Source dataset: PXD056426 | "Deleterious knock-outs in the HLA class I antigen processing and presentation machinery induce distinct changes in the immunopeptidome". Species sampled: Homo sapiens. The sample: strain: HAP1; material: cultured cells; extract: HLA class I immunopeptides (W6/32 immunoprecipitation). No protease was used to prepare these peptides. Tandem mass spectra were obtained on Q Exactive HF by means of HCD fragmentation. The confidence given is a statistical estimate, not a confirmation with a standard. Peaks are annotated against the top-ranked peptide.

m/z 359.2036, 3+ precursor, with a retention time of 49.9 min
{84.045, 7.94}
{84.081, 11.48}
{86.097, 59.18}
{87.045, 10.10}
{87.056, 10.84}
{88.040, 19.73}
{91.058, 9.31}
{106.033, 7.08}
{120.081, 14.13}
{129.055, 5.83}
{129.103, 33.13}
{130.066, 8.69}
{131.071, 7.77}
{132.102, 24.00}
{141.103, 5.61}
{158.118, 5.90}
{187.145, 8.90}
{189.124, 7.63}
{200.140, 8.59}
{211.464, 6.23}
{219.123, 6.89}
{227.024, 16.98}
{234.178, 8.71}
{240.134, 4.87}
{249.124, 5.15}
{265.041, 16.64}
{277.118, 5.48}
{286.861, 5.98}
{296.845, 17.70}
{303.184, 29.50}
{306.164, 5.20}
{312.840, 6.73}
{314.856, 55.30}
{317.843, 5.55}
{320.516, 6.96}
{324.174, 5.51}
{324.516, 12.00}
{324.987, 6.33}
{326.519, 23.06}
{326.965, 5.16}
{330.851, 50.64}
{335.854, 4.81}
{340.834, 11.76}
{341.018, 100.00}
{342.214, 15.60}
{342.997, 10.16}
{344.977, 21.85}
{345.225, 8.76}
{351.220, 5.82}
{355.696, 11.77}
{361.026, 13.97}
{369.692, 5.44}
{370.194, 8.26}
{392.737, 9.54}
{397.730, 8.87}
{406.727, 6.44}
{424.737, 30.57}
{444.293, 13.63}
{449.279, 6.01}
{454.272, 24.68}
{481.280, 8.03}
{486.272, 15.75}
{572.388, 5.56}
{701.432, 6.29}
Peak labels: y1 +L at 132.10; y2 +G at 189.12; y3 +R at 345.23; y4 +V at 444.29; y5 +K at 572.39; y6 +E at 701.43; y6^2 at 351.22; y7^2 +M[Oxidation] at 424.74; y8^2 +L at 481.28; y6-H2O^2 at 342.21; y7-CH4SO^2 at 392.74; y8-CH4SO^2 at 449.28; a1 at 87.06; a2 at 200.14; imm. E-H2O at 84.05; imm. K-NH3 at 84.08; imm. L/I at 86.10
Suggested sequence: NLM[Oxidation]EKVRGL, very strong
Modified residues: oxidation on M3 | Formula: C45H82N14O14S | Monoisotopic mass: 1074.5856 Da | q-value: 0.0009 | Taxon: Homo sapiens | Order not shown by the fragments: none